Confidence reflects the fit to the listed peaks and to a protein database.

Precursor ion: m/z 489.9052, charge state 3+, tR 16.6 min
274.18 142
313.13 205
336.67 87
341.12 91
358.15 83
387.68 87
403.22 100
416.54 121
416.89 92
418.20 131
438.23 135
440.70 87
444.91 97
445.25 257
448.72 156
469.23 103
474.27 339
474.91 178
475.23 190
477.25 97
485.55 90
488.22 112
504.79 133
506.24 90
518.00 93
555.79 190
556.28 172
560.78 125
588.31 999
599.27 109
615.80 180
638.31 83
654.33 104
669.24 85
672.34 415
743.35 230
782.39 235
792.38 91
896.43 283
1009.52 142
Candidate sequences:
* [Carbamidomethyl]-YHTINGHNAEVR	55%
* YH[Carbamidomethyl]TINGHNAEVR	20%
These differ only in where the modification sits.
Annotation (first sequence): 274.18 (y2) | 358.15 (b2) | 403.22 (y3) | 416.54 (y11+++) | 440.70 (b7++) | 448.72 (y8++) | 474.27 (y4) | 555.79 (y10++) | 588.31 (y5) | 615.80 (y11-NH3++) | 743.35 (b6) | 782.39 (y7) | 896.43 (y8) | 1009.52 (y9)

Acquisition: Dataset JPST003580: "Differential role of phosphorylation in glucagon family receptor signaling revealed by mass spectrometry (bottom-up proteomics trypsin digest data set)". The sample comes from Homo sapiens. Sample conditions: strain: FreeStyle 293-F; material: cells; treatment: vehicle (DMSO); time: 10 min. Cleavage enzyme: trypsin.